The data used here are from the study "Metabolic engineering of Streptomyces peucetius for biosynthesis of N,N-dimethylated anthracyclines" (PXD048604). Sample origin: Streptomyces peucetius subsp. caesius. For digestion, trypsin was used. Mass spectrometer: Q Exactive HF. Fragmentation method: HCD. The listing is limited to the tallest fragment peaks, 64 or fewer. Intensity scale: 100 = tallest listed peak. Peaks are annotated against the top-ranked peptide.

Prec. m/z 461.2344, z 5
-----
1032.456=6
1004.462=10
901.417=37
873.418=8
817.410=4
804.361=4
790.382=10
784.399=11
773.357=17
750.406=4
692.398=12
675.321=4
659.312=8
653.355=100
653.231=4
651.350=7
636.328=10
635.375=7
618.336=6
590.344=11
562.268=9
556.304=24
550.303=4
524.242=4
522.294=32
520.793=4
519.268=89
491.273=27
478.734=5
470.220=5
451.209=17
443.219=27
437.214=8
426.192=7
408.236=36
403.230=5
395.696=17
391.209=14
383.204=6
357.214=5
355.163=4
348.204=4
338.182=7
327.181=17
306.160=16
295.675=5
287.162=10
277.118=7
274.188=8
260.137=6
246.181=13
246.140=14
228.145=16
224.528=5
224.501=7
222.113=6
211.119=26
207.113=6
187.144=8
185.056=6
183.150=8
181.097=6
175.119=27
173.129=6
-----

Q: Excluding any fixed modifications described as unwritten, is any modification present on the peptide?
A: Nope.

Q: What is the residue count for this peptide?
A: The peptide has 19 residues.

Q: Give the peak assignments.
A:
653.36 → y5
519.27 → b4
491.27 → a4
175.12 → y1
443.22 → y3
211.12 → b2-NH3
556.30 → y4
327.18 → y5++
306.16 → y2
228.15 → b2
391.21 → b3
590.34 → a5
784.40 → y6
636.33 → y5-NH3
562.27 → y14+++
659.31 → internal PERFE
277.12 → internal FE
426.19 → y3-NH3
222.11 → y3++
260.14 → b4++
383.20 → b9+++
618.34 → b5
348.20 → internal PLH

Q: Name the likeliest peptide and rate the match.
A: ARYQVPERFEGGQMPLHMR
Match confidence: almost certain, 99%

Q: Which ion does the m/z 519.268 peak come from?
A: m/z 519.268 is due to b4, that is, the first 4 residues (ARYQ), charge 1+.

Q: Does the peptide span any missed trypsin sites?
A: 2, on the C-terminal side of R2 and R8.